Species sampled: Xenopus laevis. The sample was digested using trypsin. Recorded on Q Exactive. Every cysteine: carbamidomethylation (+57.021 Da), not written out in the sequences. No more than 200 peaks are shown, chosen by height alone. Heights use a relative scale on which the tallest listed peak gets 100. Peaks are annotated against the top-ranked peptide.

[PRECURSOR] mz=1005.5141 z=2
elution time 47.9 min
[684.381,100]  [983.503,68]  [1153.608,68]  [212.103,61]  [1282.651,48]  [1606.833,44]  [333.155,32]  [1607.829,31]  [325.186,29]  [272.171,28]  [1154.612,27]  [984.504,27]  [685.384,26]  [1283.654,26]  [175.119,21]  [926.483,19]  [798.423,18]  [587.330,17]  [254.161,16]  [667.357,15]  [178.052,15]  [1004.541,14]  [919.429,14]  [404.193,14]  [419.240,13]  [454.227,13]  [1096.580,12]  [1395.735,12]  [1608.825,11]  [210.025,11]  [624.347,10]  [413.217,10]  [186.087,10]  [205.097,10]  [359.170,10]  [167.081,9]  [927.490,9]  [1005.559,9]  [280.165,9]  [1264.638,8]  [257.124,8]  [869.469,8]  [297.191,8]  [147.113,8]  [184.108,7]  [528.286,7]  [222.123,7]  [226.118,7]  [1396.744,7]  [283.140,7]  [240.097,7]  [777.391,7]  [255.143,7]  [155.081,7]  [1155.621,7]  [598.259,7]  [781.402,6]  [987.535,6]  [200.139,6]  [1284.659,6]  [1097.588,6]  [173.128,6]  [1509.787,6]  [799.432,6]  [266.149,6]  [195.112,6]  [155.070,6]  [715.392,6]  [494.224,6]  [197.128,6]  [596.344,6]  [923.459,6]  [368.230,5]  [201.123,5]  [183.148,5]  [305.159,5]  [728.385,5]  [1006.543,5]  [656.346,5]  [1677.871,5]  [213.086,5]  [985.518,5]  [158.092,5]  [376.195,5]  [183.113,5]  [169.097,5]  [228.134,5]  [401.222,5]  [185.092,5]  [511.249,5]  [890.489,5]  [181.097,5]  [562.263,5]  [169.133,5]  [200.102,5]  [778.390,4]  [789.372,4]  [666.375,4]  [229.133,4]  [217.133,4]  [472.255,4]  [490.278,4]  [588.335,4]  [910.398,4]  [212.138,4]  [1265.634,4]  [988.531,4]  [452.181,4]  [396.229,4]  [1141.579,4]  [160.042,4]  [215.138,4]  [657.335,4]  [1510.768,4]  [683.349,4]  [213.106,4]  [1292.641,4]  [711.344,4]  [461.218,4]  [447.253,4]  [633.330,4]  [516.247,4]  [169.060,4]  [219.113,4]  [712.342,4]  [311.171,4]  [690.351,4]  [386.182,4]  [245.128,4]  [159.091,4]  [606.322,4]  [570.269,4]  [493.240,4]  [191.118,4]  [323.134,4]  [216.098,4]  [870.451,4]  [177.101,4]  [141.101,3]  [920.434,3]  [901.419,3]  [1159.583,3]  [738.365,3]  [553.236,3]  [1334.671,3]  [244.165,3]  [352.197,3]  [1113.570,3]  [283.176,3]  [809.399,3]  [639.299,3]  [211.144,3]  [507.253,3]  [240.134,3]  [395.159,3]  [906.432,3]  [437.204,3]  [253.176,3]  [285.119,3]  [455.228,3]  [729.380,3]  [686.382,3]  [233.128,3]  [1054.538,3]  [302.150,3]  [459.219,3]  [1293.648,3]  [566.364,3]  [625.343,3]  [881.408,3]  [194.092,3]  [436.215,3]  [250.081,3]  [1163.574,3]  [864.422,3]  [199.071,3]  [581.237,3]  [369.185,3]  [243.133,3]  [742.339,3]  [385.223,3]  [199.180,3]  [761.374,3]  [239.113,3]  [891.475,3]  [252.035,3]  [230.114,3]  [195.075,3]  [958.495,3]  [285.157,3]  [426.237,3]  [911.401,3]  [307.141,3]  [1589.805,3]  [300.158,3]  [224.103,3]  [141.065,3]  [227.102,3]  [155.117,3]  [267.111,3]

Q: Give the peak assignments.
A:
  175.119 y1
  272.171 y2
  419.240 y3
  490.278 y4
  587.330 y5
  684.381 y6
  798.423 y7
  869.469 y8
  926.483 y9
  983.503 y10
  1096.580 y11
  1153.608 y12
  1282.651 y13
  1395.735 y14
  1509.787 y15
  1606.833 y16
  1677.871 y17
  205.097 b2
  333.155 b3
  404.193 b4
  158.092 y1-NH3
  254.161 y2-H2O
  255.143 y2-NH3
  667.357 y6-NH3
  781.402 y7-NH3
  1264.638 y13-H2O
  1589.805 y16-NH3
  923.459 y19-NH3++
  386.182 b4-H2O
  598.259 b6-NH3
  711.344 b7-NH3
  177.101 a2
  305.159 a3
  376.195 a4
  141.101 int(AP-CO)
  169.097 int(AP)
  184.108 int(PN-CO)
  186.087 int(GQ)
  191.118 int(AF-CO)
  195.112 int(PP)
  200.102 int(QA)
  200.139 int(NI-CO)
  212.103 int(PN)
  215.138 int(IE-CO)
  217.133 int(FP-CO)
  219.113 int(AF)
  228.134 int(NI)
  243.133 int(IE)
  245.128 int(FP)
  257.124 int(GQA)
  266.149 int(PPA)
  283.140 int(APN)
  285.157 int(GLGG)
  325.186 int(PNI)
  413.217 int(PPAF)
  454.227 int(PNIE)
  511.249 int(PNIEG)
  213.106 int(PN) isotope
  455.228 int(PNIE) isotope
  588.335 y5 isotope
  685.384 y6 isotope
  686.382 y6 2nd isotope
  799.432 y7 isotope
  927.490 y9 isotope
  984.504 y10 isotope
  1097.588 y11 isotope
  1154.612 y12 isotope
  1155.621 y12 2nd isotope
  1265.634 y13-H2O isotope
  1283.654 y13 isotope
  1284.659 y13 2nd isotope
  1396.744 y14 isotope
  1607.829 y16 isotope
  1608.825 y16 2nd isotope

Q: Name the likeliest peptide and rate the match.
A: FGQAPNIEGLGGANPPAFPR [0.99]